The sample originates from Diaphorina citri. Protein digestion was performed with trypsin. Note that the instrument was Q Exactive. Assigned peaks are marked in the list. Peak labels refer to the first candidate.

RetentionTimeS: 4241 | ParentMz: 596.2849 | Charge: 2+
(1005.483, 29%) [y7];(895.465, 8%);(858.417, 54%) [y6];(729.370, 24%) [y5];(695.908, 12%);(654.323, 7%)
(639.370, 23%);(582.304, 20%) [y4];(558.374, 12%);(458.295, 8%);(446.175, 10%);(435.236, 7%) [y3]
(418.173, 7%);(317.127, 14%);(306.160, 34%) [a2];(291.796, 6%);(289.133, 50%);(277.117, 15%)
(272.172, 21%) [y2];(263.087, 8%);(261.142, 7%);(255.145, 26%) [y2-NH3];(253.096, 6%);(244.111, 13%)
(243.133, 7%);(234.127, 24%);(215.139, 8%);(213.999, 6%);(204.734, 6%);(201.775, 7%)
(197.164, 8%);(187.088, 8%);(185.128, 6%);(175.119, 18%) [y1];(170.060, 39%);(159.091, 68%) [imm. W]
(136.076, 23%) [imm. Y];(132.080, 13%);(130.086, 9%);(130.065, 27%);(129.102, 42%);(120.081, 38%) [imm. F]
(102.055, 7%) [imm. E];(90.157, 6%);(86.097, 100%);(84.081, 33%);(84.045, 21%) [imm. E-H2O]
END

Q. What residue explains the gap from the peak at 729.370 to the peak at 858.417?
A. The step is 129.047; glutamate (E) has residue mass 129.043 and matches it.

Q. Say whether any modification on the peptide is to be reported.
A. Nope.

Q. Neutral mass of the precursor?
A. Take the m/z, subtract 1.00728, multiply what remains by 2, and you get 1190.555 Da.

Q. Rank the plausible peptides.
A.
1. WFEFFYPR	confident

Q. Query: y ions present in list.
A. y1, y2, y3, y4, y5, y6 and y7.

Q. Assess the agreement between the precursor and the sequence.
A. The calculated m/z comes out at 596.2847, for an error of +0.3 ppm.

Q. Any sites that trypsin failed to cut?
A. Zero.

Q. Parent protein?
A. ATP synthase subunit b (Q0PXW9), residues 62 to 69 (other genes whose proteins hold it: 1).